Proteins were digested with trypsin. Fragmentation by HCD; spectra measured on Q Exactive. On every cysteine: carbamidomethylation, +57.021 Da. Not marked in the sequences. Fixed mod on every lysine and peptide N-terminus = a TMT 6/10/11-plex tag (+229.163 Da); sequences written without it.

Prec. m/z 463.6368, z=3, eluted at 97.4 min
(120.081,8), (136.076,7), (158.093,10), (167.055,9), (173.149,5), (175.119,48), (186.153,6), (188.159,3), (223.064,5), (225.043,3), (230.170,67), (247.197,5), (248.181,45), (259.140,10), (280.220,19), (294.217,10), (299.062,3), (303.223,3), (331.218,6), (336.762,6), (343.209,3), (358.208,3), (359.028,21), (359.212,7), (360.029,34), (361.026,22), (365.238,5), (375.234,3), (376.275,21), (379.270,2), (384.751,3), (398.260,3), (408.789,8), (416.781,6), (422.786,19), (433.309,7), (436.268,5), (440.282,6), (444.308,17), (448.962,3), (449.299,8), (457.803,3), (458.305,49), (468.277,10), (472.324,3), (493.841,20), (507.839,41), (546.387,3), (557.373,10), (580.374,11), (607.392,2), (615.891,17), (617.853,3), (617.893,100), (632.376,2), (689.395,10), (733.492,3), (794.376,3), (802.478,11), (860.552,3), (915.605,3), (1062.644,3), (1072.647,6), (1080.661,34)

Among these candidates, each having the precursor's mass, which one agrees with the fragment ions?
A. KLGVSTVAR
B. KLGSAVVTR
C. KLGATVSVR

Option B. Ion matches (b and y): 7 for A, 12 for B and 6 for C.

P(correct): 0.99
Annotation:
158.093	y1-NH3
175.119	y1
230.170	tag ion
259.140	y2-NH3
294.217	b1(2+)
358.208	y3-NH3
375.234	y3
379.270	b3(2+)
422.786	b4(2+)
449.299	b5-H2O(2+)
458.305	b5(2+)
507.839	b6(2+)
557.373	b7(2+)
632.376	y6
689.395	y7
802.478	y8
915.605	b5